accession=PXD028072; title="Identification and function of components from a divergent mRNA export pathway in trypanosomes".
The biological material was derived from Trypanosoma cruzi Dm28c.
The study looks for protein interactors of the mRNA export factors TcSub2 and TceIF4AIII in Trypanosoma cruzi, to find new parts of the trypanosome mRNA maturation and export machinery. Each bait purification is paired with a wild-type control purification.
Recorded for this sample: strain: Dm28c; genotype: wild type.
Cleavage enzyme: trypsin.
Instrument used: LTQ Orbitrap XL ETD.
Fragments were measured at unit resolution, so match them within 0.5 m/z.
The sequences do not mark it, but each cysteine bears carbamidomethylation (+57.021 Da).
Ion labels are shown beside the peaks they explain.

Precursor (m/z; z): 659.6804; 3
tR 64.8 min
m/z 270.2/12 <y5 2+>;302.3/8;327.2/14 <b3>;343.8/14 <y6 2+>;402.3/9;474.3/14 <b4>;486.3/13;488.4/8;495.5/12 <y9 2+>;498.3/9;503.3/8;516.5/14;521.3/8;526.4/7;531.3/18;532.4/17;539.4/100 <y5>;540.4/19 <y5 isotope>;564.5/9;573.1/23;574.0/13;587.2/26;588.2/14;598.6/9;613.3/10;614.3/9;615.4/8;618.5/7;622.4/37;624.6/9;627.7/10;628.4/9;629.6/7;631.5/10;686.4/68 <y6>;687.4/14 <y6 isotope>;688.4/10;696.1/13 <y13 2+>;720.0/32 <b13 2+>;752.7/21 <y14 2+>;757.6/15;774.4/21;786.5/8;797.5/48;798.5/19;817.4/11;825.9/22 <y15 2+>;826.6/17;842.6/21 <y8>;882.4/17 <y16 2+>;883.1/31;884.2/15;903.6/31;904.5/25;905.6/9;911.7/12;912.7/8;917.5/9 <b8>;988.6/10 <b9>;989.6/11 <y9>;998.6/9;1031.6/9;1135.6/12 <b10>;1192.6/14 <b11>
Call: NVIFLTNDAFGVM(ox)PPVAR 99%
Calculated monoisotopic mass: 1976.0190 Da; Precursor error: +0.2 ppm; Intensity explained: 42%; Bonds covered: 10 of 17; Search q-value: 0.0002